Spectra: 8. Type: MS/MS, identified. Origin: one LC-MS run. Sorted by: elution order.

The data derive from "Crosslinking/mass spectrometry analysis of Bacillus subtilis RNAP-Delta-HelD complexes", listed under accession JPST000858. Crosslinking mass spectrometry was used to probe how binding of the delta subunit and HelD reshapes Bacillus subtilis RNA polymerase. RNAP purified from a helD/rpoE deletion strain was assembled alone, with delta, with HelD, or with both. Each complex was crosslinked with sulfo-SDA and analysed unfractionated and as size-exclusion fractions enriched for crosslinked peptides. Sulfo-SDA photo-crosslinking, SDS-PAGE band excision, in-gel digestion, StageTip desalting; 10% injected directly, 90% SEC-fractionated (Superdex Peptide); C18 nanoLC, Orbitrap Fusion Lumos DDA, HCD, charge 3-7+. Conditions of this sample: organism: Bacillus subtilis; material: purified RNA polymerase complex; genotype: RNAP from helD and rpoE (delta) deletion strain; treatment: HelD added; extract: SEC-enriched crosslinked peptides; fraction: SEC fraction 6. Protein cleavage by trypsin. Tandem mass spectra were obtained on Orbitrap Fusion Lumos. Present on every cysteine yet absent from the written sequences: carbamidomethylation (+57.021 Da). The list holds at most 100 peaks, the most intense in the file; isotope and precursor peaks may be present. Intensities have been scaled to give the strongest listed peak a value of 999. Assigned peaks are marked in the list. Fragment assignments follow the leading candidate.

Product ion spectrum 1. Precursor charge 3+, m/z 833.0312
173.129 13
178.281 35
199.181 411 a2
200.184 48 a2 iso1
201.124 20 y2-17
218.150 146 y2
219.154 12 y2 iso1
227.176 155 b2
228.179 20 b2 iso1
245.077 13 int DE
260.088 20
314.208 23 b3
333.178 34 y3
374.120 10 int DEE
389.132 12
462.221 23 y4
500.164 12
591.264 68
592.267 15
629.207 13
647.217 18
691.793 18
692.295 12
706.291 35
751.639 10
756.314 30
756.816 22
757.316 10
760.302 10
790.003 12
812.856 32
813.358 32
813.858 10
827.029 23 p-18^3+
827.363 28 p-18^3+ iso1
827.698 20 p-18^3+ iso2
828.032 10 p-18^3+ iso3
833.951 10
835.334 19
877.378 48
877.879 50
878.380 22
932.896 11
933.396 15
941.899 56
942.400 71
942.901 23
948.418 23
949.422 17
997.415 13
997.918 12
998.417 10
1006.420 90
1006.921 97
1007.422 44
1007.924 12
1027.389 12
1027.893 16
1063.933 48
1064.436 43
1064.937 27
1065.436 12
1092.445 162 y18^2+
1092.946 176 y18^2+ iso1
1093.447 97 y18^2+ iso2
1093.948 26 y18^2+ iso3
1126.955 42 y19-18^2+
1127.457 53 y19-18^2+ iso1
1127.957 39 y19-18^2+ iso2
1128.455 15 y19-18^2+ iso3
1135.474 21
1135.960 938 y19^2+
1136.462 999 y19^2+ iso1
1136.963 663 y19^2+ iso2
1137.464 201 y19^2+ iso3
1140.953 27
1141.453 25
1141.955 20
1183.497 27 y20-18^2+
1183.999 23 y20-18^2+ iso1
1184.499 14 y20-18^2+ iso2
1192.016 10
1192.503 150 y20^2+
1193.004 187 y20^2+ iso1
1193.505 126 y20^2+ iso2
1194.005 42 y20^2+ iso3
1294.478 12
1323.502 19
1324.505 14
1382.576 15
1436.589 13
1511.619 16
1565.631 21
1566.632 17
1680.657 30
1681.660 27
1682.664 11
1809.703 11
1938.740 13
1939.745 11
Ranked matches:
1. ILSSDEEEIEM[Oxidation]RDLEDDEDAK (0.90)
Chemical formula: C100H161N25O47S; Explained intensity: 76%; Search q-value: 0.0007

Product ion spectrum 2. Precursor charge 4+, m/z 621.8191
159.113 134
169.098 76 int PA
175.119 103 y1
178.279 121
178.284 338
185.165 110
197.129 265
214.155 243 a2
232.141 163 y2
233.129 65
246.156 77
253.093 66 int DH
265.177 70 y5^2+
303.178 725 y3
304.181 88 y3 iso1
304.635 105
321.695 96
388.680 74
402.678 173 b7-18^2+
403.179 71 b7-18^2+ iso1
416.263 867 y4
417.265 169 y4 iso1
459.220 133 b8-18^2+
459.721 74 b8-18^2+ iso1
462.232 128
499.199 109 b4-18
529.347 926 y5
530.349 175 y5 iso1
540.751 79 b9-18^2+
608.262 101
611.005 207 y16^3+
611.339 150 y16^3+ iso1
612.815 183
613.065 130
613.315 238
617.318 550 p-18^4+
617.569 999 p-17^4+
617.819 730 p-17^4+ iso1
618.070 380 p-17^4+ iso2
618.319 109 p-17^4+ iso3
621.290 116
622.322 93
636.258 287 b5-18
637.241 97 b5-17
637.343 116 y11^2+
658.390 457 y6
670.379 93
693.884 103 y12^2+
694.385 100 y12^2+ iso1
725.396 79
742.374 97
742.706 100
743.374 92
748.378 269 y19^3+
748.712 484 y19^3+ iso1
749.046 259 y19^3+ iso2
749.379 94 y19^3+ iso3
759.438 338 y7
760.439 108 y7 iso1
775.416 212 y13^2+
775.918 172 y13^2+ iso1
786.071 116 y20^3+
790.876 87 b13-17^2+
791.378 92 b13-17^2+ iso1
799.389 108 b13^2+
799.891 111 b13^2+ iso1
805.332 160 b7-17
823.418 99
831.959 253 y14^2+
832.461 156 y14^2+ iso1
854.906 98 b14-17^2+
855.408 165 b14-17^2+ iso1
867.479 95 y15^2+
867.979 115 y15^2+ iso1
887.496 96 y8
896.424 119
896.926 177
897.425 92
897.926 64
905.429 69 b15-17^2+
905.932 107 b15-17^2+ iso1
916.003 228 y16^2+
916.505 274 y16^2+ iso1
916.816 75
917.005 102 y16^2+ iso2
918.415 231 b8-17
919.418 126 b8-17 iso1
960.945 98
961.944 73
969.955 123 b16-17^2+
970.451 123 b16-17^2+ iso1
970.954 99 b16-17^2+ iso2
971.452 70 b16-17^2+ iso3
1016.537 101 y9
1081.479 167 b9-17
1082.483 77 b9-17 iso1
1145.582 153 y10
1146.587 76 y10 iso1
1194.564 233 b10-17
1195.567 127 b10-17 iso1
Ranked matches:
1. QICDHPALYLKEEQTELLAGR (0.99)
Chemical formula: C108H174N30O35S; Explained intensity: 80%; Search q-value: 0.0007

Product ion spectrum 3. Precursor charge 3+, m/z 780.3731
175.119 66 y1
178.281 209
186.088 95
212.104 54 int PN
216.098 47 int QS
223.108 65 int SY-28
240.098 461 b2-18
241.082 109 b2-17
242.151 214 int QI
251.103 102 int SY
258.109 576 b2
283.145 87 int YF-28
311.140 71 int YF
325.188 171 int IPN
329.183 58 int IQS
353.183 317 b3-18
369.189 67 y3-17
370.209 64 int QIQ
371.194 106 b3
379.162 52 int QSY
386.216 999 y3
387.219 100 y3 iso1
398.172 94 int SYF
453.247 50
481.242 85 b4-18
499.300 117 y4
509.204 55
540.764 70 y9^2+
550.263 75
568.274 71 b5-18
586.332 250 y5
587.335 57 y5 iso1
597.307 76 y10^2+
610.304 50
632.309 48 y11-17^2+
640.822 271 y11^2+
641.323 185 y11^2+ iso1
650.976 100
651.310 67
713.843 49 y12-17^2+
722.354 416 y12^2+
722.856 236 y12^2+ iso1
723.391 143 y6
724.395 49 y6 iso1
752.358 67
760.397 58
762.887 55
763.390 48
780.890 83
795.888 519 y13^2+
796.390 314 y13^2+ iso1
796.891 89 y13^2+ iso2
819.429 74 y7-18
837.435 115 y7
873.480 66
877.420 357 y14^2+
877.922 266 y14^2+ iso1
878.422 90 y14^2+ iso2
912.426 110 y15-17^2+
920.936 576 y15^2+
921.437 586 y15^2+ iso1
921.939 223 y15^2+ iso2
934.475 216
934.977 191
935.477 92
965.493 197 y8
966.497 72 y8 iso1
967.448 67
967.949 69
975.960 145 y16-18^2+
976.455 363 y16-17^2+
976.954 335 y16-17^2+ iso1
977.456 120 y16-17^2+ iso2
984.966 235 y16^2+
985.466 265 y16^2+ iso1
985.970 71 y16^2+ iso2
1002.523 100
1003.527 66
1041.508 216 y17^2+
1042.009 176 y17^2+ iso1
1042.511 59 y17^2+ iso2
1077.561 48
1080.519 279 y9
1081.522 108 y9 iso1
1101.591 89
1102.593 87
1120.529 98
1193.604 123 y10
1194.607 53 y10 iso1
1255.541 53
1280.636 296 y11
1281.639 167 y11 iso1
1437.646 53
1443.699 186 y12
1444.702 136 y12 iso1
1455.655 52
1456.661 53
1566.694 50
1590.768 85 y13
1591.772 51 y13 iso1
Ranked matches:
1. EQIQSYFYSLDQNHSIPNR (0.99)
Chemical formula: C103H151N29O34; Explained intensity: 84%; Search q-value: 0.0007

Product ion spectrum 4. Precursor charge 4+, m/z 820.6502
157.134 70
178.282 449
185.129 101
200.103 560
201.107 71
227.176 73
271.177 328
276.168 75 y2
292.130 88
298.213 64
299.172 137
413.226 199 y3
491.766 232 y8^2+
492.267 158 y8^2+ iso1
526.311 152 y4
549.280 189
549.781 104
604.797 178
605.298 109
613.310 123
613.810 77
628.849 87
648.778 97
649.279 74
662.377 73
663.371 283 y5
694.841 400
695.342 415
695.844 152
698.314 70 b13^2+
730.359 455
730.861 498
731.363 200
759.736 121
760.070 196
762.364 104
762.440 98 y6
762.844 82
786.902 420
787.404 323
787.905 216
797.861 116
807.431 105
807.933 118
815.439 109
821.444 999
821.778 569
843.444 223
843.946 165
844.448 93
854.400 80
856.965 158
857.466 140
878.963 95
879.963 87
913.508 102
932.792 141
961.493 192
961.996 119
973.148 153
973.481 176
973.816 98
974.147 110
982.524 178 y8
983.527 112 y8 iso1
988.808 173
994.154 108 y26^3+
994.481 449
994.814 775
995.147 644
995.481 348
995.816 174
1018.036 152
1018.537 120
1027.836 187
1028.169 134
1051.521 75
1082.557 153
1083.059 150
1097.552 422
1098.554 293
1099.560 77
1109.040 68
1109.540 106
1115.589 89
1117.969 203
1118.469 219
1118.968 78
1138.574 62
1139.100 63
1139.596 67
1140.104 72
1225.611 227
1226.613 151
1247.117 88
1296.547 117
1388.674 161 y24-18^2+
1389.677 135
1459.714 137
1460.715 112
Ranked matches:
1. DAIGEGM[Oxidation]VFKDTDEALLAYQNGYVHLHTR (0.90)
Chemical formula: C144H219N39O47S; Explained intensity: 10%; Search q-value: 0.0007

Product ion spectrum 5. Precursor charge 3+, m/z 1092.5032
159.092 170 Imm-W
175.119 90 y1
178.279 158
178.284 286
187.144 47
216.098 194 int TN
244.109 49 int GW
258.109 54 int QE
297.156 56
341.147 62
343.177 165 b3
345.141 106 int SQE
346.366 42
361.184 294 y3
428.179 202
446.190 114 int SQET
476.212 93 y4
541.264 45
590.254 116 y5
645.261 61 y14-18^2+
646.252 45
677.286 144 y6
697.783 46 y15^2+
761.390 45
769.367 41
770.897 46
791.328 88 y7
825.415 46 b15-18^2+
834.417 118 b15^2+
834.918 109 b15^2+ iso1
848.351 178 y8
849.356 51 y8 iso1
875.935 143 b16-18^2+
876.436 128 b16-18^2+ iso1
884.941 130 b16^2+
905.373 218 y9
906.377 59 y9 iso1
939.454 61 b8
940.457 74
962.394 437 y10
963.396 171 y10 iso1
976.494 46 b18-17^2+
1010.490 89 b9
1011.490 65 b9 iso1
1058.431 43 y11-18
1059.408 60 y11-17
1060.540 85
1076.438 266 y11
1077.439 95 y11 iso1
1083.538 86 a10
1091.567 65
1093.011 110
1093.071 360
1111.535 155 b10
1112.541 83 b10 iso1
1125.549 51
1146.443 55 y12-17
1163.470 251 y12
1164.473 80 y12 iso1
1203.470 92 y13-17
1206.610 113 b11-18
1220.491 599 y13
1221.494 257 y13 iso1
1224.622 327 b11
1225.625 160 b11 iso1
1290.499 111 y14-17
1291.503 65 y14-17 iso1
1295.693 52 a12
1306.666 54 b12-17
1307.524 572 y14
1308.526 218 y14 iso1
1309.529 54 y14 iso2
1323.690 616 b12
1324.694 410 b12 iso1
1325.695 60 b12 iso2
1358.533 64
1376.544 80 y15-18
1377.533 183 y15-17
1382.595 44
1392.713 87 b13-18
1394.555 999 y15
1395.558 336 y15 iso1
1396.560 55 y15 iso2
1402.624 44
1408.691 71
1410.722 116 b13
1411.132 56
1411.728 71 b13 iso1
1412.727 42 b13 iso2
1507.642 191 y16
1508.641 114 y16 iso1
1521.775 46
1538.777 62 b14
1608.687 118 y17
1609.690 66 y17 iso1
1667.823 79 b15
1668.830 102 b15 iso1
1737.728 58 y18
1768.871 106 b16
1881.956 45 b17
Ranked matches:
1. VGWLTNMHATLVSQETLSSGSNGGGNSNDGER (0.99)
Chemical formula: C133H211N43O52S; Explained intensity: 84%; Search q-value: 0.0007

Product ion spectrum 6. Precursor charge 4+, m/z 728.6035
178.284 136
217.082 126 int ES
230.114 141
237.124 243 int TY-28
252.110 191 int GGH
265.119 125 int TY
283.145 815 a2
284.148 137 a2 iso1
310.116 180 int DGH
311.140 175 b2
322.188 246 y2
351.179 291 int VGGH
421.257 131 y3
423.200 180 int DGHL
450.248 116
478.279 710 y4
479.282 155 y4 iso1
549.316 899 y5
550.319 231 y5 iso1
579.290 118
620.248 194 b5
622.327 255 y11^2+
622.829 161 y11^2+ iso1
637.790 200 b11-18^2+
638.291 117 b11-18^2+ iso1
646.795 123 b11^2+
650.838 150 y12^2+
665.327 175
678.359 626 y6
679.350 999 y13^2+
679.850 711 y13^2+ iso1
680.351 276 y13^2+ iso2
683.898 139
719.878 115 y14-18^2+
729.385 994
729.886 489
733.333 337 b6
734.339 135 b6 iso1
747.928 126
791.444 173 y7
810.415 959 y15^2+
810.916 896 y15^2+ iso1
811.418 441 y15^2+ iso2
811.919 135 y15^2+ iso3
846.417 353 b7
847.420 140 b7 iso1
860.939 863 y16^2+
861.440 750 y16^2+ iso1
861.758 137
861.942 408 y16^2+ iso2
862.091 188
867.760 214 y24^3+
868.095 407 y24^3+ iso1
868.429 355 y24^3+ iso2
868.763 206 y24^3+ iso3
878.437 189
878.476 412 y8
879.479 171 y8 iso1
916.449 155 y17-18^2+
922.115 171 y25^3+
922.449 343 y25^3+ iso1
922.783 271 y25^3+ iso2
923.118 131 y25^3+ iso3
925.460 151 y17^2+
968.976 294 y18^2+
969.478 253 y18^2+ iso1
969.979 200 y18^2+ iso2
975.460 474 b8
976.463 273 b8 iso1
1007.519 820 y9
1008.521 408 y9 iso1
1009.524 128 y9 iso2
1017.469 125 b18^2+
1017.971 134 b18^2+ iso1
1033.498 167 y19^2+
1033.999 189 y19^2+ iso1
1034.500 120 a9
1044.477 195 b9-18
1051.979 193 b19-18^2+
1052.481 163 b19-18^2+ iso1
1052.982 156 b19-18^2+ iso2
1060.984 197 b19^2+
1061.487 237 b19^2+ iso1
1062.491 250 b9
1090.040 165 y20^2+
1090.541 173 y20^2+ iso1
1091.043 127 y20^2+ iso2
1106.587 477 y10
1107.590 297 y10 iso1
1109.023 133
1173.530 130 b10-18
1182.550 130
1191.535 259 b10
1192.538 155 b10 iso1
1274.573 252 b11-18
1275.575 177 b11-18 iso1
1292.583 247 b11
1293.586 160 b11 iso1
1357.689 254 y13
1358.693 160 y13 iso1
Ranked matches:
1. FYDGHLLESETYVGGHVESLEAGVFR (0.99)
Chemical formula: C132H191N33O42; Explained intensity: 89%; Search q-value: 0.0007

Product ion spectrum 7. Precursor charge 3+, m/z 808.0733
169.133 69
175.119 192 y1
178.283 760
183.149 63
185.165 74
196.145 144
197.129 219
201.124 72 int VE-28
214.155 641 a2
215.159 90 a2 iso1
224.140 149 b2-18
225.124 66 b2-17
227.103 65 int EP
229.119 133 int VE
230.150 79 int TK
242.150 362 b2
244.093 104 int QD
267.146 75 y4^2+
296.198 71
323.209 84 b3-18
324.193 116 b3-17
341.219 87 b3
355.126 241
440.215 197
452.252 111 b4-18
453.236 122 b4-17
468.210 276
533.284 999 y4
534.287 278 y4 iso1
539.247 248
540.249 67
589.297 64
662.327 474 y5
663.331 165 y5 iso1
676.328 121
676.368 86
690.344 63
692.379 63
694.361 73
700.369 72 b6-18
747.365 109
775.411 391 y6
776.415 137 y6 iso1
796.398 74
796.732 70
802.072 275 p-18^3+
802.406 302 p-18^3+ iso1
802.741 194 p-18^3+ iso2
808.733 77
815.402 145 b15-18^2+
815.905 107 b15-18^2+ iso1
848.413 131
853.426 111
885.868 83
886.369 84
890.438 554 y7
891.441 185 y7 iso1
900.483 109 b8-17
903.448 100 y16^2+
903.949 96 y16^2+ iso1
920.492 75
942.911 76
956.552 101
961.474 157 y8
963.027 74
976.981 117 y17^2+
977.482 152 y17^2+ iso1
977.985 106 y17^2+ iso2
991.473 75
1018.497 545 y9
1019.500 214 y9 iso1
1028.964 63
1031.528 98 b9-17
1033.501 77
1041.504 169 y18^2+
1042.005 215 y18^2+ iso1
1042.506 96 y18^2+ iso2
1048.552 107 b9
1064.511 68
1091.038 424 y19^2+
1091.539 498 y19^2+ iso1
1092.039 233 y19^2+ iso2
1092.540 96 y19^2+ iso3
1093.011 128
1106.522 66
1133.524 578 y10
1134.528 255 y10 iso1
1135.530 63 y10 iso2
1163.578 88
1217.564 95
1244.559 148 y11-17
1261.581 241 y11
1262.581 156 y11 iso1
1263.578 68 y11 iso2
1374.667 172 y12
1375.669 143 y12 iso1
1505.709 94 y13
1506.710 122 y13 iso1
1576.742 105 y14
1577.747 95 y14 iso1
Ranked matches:
1. QIVEFTKAMLQDGADIEPFNR (0.99)
Chemical formula: C107H168N28O34S; Explained intensity: 73%; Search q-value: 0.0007

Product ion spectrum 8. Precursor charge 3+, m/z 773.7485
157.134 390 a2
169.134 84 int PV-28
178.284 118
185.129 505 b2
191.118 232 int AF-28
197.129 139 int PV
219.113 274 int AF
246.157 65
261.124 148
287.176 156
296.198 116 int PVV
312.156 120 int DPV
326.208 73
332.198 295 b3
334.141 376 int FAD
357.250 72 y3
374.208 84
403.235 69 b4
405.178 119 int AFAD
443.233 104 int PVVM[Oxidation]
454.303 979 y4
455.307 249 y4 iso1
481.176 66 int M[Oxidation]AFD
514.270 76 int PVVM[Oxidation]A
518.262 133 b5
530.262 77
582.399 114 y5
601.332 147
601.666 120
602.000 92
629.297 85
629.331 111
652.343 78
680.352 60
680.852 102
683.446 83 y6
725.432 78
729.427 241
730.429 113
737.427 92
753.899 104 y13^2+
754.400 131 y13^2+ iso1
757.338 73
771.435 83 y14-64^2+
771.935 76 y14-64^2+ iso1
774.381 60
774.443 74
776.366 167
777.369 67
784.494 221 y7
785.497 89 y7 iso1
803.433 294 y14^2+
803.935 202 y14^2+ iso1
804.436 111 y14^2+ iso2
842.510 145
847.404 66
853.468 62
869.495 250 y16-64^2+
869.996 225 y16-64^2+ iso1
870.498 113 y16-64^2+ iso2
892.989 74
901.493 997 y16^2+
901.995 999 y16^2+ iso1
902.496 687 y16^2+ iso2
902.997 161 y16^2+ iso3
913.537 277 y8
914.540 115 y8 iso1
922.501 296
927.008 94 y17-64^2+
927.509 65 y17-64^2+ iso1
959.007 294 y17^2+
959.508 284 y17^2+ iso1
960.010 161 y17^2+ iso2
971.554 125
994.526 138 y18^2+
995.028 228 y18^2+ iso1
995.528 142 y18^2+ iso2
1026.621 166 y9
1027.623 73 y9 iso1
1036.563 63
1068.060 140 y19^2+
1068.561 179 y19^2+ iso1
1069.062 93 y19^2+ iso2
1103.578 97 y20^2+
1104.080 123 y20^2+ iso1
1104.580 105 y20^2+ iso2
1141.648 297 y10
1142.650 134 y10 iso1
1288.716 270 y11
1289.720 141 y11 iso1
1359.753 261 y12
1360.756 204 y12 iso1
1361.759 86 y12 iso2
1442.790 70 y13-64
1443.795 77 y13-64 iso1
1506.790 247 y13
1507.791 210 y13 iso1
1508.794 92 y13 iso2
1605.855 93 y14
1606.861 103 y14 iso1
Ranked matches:
1. IAFADPVVM[Oxidation]AFDIETTKPPLK (0.99)
Chemical formula: C108H171N23O31S; Explained intensity: 81%; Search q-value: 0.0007